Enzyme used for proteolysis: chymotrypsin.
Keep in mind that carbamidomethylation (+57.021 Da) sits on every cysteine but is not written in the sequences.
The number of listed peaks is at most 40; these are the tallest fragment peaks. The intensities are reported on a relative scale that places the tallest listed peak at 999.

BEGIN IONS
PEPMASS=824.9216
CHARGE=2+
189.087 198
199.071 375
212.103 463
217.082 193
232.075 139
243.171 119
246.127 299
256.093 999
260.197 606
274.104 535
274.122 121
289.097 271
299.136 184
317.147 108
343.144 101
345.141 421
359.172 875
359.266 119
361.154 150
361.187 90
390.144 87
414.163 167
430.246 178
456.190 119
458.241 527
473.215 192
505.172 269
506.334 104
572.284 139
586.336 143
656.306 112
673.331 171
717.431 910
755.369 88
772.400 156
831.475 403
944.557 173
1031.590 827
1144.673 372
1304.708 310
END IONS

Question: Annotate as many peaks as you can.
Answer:
260.197  y2+
359.266  y3+
506.334  y4+
717.431  y6+
831.475  y7+
944.557  y8+
1031.590  y9+
1144.673  y10+
1304.708  y11+
217.082  b2+
274.104  b3+
345.141  b4+
505.172  b5+
243.171  y2-NH3+
199.071  b2-H2O+
256.093  b3-H2O+
189.087  a2+
317.147  a4+
212.103  int. NP
232.075  int. AC
246.127  int. CI-CO
274.122  int. CI
289.097  int. GAC
343.144  int. CIS-H2O
359.172  int. PNF
361.154  int. CIS
361.187  int. NFV
390.144  int. TGAC
458.241  int. PNFV
473.215  int. NPNF
586.336  int. PNFVK

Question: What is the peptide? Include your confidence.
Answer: DTGACISLNPNFVKL 0.99

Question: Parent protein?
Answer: Glyceraldehyde-3-phosphate dehydrogenase 4 (gpd-4, P17331), residues 302 to 316.

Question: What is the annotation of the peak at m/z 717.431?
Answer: It is y6+ at m/z 717.431: the last 6 residues (PNFVKL), charge 1+.